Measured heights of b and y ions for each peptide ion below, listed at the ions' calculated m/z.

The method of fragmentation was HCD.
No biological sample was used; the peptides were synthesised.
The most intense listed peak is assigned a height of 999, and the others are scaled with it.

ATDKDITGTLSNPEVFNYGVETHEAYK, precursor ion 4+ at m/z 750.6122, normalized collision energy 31
    147.113, int 189 y1+
    173.092, int 128 b2+
    250.126, int 26 y6+++
    310.176, int 198 y2+
    374.685, int 52 y6++
    381.213, int 179 y3+
    416.214, int 54 b4+
    439.206, int 92 y7++
    452.225, int 136 b9++
    488.740, int 49 y8++
    510.256, int 186 y4+
    517.251, int 100 y9++
    531.241, int 208 b5+
    552.283, int 37 b11++
    594.949, int 477 y15+++
    598.783, int 109 y10++
    644.325, int 358 b6+
    647.315, int 279 y5+
    655.804, int 42 y11++
    722.352, int 50 b14++
    729.338, int 313 y12++
    745.373, int 231 b7+
    748.362, int 337 y6+
    778.873, int 293 y13++
    802.394, int 253 b8+
    843.394, int 155 y14++
    877.405, int 551 y7+
    891.920, int 999 y15++
    903.442, int 602 b9+
    948.942, int 47 y16++
    976.473, int 321 y8+
    992.458, int 111 y17++
    1016.526, int 132 b10+
    1033.495, int 900 y9+
    1103.558, int 110 b11+
    1196.558, int 366 y10+
    1217.601, int 127 b12+
    1310.601, int 336 y11+
    1457.670, int 304 y12+
    1556.738, int 67 y13+

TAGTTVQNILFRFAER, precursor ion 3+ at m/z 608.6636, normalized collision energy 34
    173.092, int 241 b2+
    175.119, int 103 y1+
    230.114, int 71 b3+
    304.162, int 5 y2+
    331.161, int 20 b4+
    339.688, int 3 y5++
    375.199, int 9 y3+
    413.222, int 18 y6++
    432.209, int 4 b5+
    469.764, int 27 y7++
    522.267, int 26 y4+
    526.306, int 21 y8++
    583.327, int 84 y9++
    647.357, int 291 y10++
    678.368, int 7 y5+
    696.891, int 266 y11++
    725.396, int 16 b13++
    747.415, int 355 y12++
    760.915, int 5 b14++
    797.939, int 133 y13++
    825.436, int 7 b15++
    825.437, int 7 y6+
    826.449, int 999 y14++
    861.968, int 109 y15++
    938.521, int 8 y7+
    1051.605, int 4 y8+
    1165.648, int 4 y9+
    1293.706, int 4 y10+

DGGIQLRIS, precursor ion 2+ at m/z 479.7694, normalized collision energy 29
    106.050, int 49 y1+
    173.056, int 113 b2+
    219.134, int 73 y2+
    230.077, int 459 b3+
    308.692, int 51 y5++
    343.161, int 140 b4+
    365.235, int 63 y6++
    370.706, int 58 b7++
    375.235, int 221 y3+
    393.745, int 8 y7++
    422.256, int 10 y8++
    427.248, int 9 b8++
    488.319, int 430 y4+
    584.304, int 14 b6+
    616.378, int 999 y5+
    729.462, int 67 y6+
    740.405, int 94 b7+
    786.483, int 75 y7+
    843.505, int 5 y8+
    853.489, int 44 b8+

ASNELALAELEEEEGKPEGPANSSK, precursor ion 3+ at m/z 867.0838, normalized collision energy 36
    147.113, int 50 y1+
    159.076, int 60 b2+
    234.145, int 84 y2+
    273.119, int 115 b3+
    321.177, int 113 y3+
    402.162, int 205 b4+
    435.220, int 103 y4+
    443.717, int 17 y9++
    506.257, int 30 y5+
    507.764, int 10 y10++
    515.246, int 75 b5+
    586.283, int 76 b6+
    603.310, int 167 y6+
    660.331, int 367 y7+
    665.318, int 20 y13++
    699.367, int 14 b7+
    729.839, int 25 y14++
    789.374, int 53 y8+
    794.360, int 35 y15++
    850.902, int 44 y16++
    886.427, int 999 y9+
    915.424, int 27 y17++
    950.942, int 69 y18++
    1007.484, int 21 y19++
    1014.521, int 66 y10+
    1043.003, int 27 y20++
    1071.543, int 176 y11+
    1183.553, int 25 b23++
    1200.585, int 94 y12+
    1329.628, int 69 y13+
    1458.671, int 67 y14+
    1587.713, int 59 y15+
    1700.797, int 21 y16+
    1829.840, int 11 y17+
    1900.877, int 9 y18+

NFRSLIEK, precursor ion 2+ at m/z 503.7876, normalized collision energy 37
    147.113, int 558 y1+
    253.130, int 18 b4++
    262.119, int 47 b2+
    276.155, int 189 y2+
    309.672, int 24 b5++
    389.239, int 49 y3+
    418.220, int 125 b3+
    446.766, int 17 y7++
    502.324, int 8 y4+
    505.252, int 214 b4+
    589.356, int 46 y5+
    618.336, int 999 b5+
    731.420, int 652 b6+
    745.457, int 44 y6+
    860.462, int 403 b7+
    892.525, int 27 y7+

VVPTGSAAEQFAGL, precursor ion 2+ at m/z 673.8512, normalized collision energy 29
    132.102, int 597 y1+
    189.123, int 999 y2+
    199.144, int 499 b2+
    260.160, int 346 y3+
    407.229, int 211 y4+
    535.287, int 127 y5+
    541.298, int 67 b6+
    612.335, int 96 b7+
    683.372, int 140 b8+
    812.415, int 139 b9+
    940.473, int 353 b10+
    950.458, int 32 y10+
    1087.542, int 183 b11+
    1148.558, int 183 y12+
    1158.579, int 108 b12+
    1215.600, int 62 b13+

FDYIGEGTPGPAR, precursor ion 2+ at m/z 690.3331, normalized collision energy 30
    175.119, int 22 y1+
    263.103, int 235 b2+
    343.209, int 15 y3+
    400.230, int 18 y4+
    426.166, int 386 b3+
    477.754, int 8 y10++
    497.283, int 325 y5+
    539.250, int 20 b4+
    559.285, int 9 y11++
    596.271, int 9 b5+
    598.331, int 46 y6+
    655.352, int 275 y7+
    725.314, int 10 b6+
    782.336, int 6 b7+
    784.395, int 134 y8+
    841.416, int 999 y9+
    883.383, int 7 b8+
    954.500, int 228 y10+
    1117.564, int 63 y11+
    1232.591, int 25 y12+

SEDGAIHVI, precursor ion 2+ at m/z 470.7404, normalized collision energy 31
    132.102, int 157 y1+
    217.082, int 999 b2+
    231.170, int 108 y2+
    332.109, int 145 b3+
    368.229, int 771 y3+
    481.313, int 206 y4+
    552.350, int 67 y5+
    609.372, int 262 y6+
    710.310, int 69 b7+
    724.399, int 672 y7+